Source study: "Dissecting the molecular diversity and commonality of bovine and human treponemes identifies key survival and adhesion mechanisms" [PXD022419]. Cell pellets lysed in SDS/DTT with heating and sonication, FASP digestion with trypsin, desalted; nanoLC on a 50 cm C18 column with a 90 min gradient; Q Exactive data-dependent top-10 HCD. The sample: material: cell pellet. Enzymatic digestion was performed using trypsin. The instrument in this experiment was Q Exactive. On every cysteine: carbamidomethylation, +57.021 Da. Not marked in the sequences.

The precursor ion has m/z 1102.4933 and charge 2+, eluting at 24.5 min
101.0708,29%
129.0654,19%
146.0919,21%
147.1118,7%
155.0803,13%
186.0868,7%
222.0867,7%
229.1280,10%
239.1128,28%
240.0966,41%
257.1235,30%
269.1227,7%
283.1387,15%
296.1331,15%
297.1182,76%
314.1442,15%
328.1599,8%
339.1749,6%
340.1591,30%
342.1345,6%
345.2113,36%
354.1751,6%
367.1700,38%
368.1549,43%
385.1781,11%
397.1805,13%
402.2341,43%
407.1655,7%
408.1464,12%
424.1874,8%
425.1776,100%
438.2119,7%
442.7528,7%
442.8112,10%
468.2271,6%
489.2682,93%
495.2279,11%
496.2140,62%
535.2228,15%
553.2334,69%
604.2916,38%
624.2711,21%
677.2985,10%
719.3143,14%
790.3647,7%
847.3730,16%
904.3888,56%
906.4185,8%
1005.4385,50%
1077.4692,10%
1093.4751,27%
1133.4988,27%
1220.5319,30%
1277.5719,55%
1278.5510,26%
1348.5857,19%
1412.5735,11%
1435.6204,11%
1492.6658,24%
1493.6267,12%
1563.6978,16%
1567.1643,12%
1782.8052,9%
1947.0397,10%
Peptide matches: {"QQGAGAGAAGSAGSGATGGADDSGPTK": "very strong"}
Molecular formula: C85H138N30O39 | Calculated monoisotopic mass: 2202.9737 Da | Share of listed intensity explained: 81% | Bond coverage: 20 of 26 | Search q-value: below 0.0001 | Protein match: Chaperone protein DnaK (dnaK, A0AA87TFF2) | Residues: 598-624 | Precursor neutral mass: 2202.972 Da
What each peak is: 101.0708 -> a1, 129.0654 -> internal GA, 147.1118 -> y1, 155.0803 -> internal GP, 186.0868 -> internal QG, 229.1280 -> a2, 239.1128 -> b2-H2O, 240.0966 -> b2-NH3, 257.1235 -> b2, 296.1331 -> b3-H2O, 297.1182 -> b3-NH3, 314.1442 -> b3, 345.2113 -> y3, 367.1700 -> b4-H2O, 368.1549 -> b4-NH3, 385.1781 -> b4, 402.2341 -> y4, 424.1874 -> b5-H2O, 425.1776 -> b5-NH3, 489.2682 -> y5, 495.2279 -> b6-H2O, 496.2140 -> b6-NH3, 553.2334 -> b7-NH3, 604.2916 -> y6, 624.2711 -> b8-NH3, 719.3143 -> y7, 790.3647 -> y8, 847.3730 -> y9, 904.3888 -> y10, 1005.4385 -> y11, 1093.4751 -> precursor-H2O++, 1133.4988 -> y13, 1220.5319 -> y14, 1277.5719 -> y15, 1348.5857 -> y16, 1435.6204 -> y17, 1492.6658 -> y18, 1563.6978 -> y19